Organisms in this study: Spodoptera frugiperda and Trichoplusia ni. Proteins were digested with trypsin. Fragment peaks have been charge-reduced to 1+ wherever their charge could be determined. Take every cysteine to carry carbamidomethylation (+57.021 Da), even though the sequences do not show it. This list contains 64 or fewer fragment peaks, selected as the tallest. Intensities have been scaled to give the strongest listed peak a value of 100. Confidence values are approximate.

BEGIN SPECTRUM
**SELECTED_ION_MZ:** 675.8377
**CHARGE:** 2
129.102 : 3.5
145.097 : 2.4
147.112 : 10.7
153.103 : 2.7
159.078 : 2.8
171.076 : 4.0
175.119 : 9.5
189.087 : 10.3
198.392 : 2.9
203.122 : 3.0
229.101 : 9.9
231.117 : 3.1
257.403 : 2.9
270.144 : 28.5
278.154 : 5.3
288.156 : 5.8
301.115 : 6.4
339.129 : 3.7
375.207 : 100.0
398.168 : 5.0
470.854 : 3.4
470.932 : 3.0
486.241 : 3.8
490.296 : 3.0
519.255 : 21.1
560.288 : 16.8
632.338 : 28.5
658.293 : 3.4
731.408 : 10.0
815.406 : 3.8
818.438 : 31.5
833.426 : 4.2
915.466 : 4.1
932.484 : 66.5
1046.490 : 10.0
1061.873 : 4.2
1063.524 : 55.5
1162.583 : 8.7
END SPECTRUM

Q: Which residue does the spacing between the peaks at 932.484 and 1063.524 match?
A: The gap equals 131.040 and corresponds to methionine (M), which has a residue mass of 131.040.

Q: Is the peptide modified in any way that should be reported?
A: None to report.

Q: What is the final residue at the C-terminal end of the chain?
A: R, that is, arginine.

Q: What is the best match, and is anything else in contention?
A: STVMNSVLGTGER (very strong, 99%)

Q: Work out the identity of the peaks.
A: 159.078 int(GT), 171.076 b2-H2O, 175.119 y1, 189.087 b2, 203.122 int(VM-CO), 231.117 int(VM), 270.144 b3-H2O, 288.156 b3, 519.255 y5, 632.338 y6, 731.408 y7, 815.406 b8-NH3, 818.438 y8, 915.466 y9-NH3, 932.484 y9, 1046.490 y10-NH3, 1063.524 y10, 1162.583 y11

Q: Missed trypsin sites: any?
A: Missed sites: 0.

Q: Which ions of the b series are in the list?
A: b2 and b3.